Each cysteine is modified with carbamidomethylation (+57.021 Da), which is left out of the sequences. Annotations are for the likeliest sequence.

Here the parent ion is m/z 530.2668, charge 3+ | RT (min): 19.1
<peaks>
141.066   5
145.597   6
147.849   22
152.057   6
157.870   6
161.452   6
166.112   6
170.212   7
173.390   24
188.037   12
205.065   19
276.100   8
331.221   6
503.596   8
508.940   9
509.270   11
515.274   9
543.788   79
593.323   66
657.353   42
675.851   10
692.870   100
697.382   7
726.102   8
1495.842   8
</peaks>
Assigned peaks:
331.221	y2
166.112	y2++
515.274	y10++
543.788	y11++
593.323	y12++
657.353	y13++
692.870	y14++
205.065	b2
276.100	b3
141.066	b2-CH4SO
First choice: GM[Oxidation]AQVGSASAPAVDRR
Certainty: very likely
Next best: none close
Mods: oxidation on M2; Formula: C63H109N23O23S; Calculated mass: 1587.7787 Da; Precursor mass error: -0.1 ppm; Intensity explained: 70%; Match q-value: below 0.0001; Observed mass: 1587.779 Da; Cleavage: one end was not made by the enzyme; Order not fixed by the main ion series: G1-M2, S7-D14

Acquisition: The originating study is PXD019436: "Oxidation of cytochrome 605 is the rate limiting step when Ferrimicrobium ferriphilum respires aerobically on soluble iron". The sample was obtained from Ferrimicrobium acidiphilum DSM 19497. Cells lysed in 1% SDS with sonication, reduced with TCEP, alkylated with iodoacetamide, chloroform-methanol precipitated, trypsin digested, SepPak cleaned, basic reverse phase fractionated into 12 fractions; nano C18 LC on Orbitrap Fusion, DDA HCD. Sample conditions: run type: fraction series; strain: DSM 19497; material: cells; fraction: basic reverse phase fraction 06. Cleaved with trypsin. For these measurements the instrument was Orbitrap Fusion and fragmentation was done by HCD.